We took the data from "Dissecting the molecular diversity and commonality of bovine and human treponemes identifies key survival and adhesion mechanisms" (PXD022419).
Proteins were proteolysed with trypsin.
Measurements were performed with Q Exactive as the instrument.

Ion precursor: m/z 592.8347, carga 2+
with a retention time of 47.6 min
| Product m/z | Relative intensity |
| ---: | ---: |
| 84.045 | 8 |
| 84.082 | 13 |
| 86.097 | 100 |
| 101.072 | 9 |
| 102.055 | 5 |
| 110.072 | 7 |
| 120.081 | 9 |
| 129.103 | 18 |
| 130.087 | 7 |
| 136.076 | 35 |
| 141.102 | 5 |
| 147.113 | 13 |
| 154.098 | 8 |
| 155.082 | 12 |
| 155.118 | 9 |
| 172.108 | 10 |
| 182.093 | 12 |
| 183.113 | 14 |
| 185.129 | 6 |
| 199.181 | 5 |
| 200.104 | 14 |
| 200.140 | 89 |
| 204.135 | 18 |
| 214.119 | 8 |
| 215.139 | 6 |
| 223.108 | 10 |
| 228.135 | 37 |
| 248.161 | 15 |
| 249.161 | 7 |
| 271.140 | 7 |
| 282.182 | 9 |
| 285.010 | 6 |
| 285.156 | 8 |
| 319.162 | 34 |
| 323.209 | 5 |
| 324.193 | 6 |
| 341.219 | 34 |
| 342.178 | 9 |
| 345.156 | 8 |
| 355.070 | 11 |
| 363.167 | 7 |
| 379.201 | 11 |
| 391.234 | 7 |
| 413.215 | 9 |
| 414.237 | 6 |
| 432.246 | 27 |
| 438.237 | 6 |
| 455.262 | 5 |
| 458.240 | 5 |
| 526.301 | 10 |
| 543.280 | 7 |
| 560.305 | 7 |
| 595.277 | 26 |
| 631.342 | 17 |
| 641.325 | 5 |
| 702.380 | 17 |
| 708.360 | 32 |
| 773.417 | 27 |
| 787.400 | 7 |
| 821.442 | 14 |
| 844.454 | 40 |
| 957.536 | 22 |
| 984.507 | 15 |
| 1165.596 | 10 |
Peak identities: 86.097: immonium L/I; 200.140: a2; 844.454: y9; 228.135: b2; 341.219: b3; 319.162: y3; 432.246: y4; 773.417: y8; 957.536: y10; 204.135: y2; 129.103: y1-H2O; 631.342: y6; 702.380: y7; 200.104: int(AQ); 147.113: y1; 84.082: immonium K-NH3; 172.108: int(AQ-CO); 342.178: int(AAAQ); 101.072: immonium Q; 84.045: immonium Q-NH3; 285.156: int(AAAA); 214.119: int(AAA); 130.087: y1-NH3; 543.280: y5-NH3; 271.140: int(AAQ); 560.305: y5; 324.193: b3-NH3; 414.237: y4-H2O; 185.129: int(LA); 323.209: b3-H2O
Leading candidate: NLLAAAAQIN(deam)GK
Assignment confidence: 99%
Formula: C51H89N15O17 | Error: -1.0 ppm | Bond coverage: 10 of 11 | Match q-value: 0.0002 | Order not shown by the fragments: N1-L2